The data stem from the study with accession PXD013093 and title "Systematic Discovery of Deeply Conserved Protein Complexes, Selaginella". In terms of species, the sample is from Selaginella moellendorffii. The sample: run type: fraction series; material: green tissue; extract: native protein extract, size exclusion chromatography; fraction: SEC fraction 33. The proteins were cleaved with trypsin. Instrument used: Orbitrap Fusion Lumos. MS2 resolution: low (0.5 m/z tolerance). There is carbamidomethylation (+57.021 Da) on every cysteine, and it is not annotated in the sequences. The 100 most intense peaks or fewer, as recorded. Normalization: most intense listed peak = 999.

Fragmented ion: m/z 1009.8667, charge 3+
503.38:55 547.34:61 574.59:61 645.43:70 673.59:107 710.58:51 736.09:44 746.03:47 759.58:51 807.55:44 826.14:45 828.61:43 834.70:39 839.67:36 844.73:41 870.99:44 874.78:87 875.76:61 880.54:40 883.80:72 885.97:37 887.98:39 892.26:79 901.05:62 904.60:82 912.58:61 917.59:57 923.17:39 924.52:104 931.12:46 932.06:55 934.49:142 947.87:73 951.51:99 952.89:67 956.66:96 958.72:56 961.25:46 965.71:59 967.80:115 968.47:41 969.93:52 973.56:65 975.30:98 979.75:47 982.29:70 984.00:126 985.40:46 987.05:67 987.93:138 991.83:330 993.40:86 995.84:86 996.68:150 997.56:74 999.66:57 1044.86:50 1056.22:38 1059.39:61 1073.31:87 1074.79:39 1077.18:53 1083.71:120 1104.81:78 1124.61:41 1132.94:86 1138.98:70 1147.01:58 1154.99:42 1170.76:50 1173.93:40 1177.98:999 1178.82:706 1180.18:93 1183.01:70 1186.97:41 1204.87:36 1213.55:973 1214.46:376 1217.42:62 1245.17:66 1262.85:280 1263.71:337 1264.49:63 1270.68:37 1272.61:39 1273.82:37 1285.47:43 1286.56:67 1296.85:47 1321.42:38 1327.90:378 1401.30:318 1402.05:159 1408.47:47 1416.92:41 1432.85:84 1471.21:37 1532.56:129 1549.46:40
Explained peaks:
874.78	y17(2+)
987.93	y19(2+) +LI
1073.31	y21(2+) +GL
1177.98	y23(2+) +PL
1213.55	y24(2+) +A
1327.90	y26(2+) +EV
1401.30	y27(2+) +F
934.49	y27(3+)
503.38	b4
673.59	b6 +VA
Best hit: LLFEVAPLGLLIENAGGFSSDGHQ(deam)SVLDK
Reliability: 0.30
Close rivals: LLFEVAPLGLLIEN(deam)AGGFSSDGHQSVLDK (0.25)